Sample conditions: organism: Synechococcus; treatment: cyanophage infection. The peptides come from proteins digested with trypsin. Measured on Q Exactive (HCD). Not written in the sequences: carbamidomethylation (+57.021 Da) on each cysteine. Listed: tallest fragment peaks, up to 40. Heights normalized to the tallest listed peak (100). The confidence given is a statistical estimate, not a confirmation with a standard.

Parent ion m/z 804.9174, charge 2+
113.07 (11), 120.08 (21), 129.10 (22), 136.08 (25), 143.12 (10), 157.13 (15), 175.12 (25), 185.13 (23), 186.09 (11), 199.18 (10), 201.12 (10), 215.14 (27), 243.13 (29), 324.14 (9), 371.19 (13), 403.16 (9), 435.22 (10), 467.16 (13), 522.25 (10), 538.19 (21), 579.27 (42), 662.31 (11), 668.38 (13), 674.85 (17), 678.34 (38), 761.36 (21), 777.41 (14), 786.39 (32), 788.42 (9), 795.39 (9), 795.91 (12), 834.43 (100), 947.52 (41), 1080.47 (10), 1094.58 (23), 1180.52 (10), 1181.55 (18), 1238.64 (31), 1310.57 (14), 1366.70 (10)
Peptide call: IEQGSFIGVVGSSGSGK, probability 0.99
Molecular formula: C69H113N19O25; Error: +2.9 ppm; Residues whose order the peaks leave open: I1-E2, G4-S5, S13-K17
Interpreted peaks:
113.07 11 none
120.08 21 immonium F
129.10 22 y1-H2O
136.08 25 none
143.12 10 none
157.13 15 none
175.12 25 none
185.13 23 none
186.09 11 internal QG
199.18 10 none
201.12 10 none
215.14 27 a2
243.13 29 b2
324.14 9 none
371.19 13 b3
403.16 9 none
435.22 10 y5
467.16 13 none
522.25 10 y6
538.19 21 none
579.27 42 y7
662.31 11 b6
668.38 13 none
674.85 17 y15-H2O²⁺
678.34 38 y8
761.36 21 none
777.41 14 y9
786.39 32 none
788.42 9 none
795.39 9 none
795.91 12 prec-H2O²⁺
834.43 100 y10
947.52 41 y11
1080.47 10 none
1094.58 23 y12
1180.52 10 none
1181.55 18 none
1238.64 31 y14
1310.57 14 none
1366.70 10 y15